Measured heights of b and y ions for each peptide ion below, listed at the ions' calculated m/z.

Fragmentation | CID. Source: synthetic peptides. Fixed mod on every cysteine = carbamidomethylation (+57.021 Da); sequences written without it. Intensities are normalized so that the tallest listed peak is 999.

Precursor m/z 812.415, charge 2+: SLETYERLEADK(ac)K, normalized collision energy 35
317.2183/440 y2,
431.2137/10 b4,
432.2453/50 y3,
496.7560/10 b8++,
503.2824/120 y4,
632.3250/40 y5,
647.8355/140 y10++,
712.3568/90 y11++,
723.3196/10 b6,
745.4091/40 y6,
768.8989/20 y12++,
879.4207/50 b7,
901.5101/90 y7,
992.5048/70 b8,
1030.5527/50 y8,
1121.5474/290 b9,
1192.5845/120 b10,
1193.6161/70 y9,
1294.6637/40 y10,
1307.6113/999 b11,
1423.7063/30 y11,
1477.7169/160 b12

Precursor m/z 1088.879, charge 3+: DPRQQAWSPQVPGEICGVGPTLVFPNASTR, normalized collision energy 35
553.3036/10 y10++,
597.7861/20 b10++,
601.8300/30 y11++,
625.3052/20 b5,
630.3408/30 y12++,
645.3315/210 y6,
647.3204/70 b11++,
695.8467/20 b12++,
696.3423/10 b6,
708.3857/10 y14++,
788.4011/30 y15++,
792.3999/360 y7,
844.9431/210 y16++,
882.4217/100 b7,
891.4683/130 y8,
909.4644/30 y17++,
925.4362/50 b16++,
937.9751/20 y18++,
969.4537/150 b8,
986.5015/999 y19++,
1003.4811/140 b18++,
1004.5524/390 y9,
1031.9918/200 b19++,
1036.0356/90 y20++,
1066.5065/20 b9,
1080.5182/40 b20++,
1105.6000/20 y10,
1131.0420/20 b21++,
1148.5913/290 y22++,
1187.5841/110 b22++,
1192.1074/250 y23++,
1194.5651/50 b10,
1202.6528/160 y11,
1237.1183/340 b23++,
1259.6743/280 y12,
1285.1470/80 y24++,
1293.6334/360 b11,
1310.6525/260 b24++,
1320.6655/30 y25++,
1390.6863/10 b12,
1415.7642/30 y14,
1416.2003/50 b26++,
1447.7076/10 b13,
1448.7241/20 y27++,
1545.7588/10 b29++,
1575.7948/40 y15,
1576.7502/60 b14,
1688.8789/20 y16,
1689.8344/30 b15,
1971.9957/50 y19

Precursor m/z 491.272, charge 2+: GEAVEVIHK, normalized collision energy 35
147.1128/40 y1,
187.0713/350 b2,
258.1085/430 b3,
284.1717/140 y2,
313.1870/10 y5++,
357.1768/130 b4,
362.7213/80 y6++,
397.2558/160 y3,
398.2398/999 y7++,
462.7611/60 y8++,
496.3242/70 y4,
585.2878/70 b6,
625.3668/809 y5,
698.3719/110 b7,
724.4352/430 y6,
795.4723/430 y7,
835.4308/220 b8